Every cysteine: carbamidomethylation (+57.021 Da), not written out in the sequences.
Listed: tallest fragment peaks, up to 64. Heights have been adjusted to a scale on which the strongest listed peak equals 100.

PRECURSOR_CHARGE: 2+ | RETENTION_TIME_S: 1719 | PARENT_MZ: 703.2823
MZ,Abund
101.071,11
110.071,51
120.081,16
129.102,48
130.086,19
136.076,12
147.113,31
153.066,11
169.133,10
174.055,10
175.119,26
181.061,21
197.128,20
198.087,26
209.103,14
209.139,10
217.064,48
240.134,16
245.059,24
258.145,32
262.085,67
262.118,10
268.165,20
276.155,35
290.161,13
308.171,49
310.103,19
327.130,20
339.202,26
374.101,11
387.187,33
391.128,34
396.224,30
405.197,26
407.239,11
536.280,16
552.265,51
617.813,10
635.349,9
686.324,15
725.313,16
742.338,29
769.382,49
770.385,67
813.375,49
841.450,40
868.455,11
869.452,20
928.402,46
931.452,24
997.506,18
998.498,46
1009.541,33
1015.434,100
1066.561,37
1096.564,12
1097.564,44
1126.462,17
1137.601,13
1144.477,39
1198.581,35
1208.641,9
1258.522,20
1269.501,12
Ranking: {"M(+15.99)NESDAW(+3.99)FEEK": "fairly high, 90%"}
Theoretical neutral mass: 1404.5504 Da
Error: -0.2 ppm
Share of listed intensity explained: 45%
Bonds covered: 10 of 10
Protein's organism: Homo sapiens
Precursor neutral mass: 1404.550 Da
Residues the ladder does not order: none
Explained peaks:
- imm(F), 120.081
- y(1)-H2O, 129.102
- y(1)-NH3, 130.086
- y(1), 147.113
- b(2)-CH4SO, 198.087
- b(2)-NH3, 245.059
- y(2)-H2O, 258.145
- b(2), 262.085
- y(2), 276.155
- b(3)-CH4SO, 327.130
- b(3)-NH3, 374.101
- y(3)-H2O, 387.187
- b(3), 391.128
- y(3), 405.197
- y(4), 552.265
- y(5)-NH3, 725.313
- y(5), 742.338
- y(6), 813.375
- y(7), 928.402
- y(8), 1015.434
- y(9)-H2O, 1126.462
- y(9), 1144.477
- y(10), 1258.522

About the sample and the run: The analysed material came from Homo sapiens. Enzyme: trypsin. Mass spectrometer Q Exactive, fragmentation HCD.